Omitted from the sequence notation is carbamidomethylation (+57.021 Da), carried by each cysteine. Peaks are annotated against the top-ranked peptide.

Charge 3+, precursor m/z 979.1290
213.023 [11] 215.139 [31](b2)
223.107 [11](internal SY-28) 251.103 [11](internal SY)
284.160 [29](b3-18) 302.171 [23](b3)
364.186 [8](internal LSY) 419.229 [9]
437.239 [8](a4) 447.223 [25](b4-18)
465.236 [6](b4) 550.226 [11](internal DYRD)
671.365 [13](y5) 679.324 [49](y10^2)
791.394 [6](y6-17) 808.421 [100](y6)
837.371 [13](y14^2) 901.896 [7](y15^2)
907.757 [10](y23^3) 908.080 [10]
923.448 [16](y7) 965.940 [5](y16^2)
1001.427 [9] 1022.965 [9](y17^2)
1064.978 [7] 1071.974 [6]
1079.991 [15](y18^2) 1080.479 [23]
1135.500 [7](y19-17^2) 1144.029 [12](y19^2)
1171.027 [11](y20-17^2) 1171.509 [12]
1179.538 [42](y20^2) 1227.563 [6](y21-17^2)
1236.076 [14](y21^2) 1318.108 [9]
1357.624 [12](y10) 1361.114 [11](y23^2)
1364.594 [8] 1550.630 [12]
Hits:
- TLSYIAQNNKEGSGDYRDDHPVYHR	99%
Modified residues: none
Monoisotopic mass: 2934.3645 Da
Error: +0.2 ppm
Share of listed intensity explained: 82%
Bond coverage: 14 of 24
Protein: Alpha-2-macroglobulin domain-containing protein (DPMN_187017, A0A9D4DPQ8)
Location: 717-741
Species: Dreissena polymorpha
Order taken from the database: T1-L2, G12-D15, Y16-D18, P21-R25

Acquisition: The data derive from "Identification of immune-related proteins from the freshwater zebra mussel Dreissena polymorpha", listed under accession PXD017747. The specimen is from Dreissena polymorpha. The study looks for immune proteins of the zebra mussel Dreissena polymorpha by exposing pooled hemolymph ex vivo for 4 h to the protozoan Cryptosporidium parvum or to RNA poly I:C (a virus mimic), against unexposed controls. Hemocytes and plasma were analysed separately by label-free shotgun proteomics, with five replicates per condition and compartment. Digestion of the proteins employed trypsin. Tandem mass spectra were obtained on Q Exactive HF.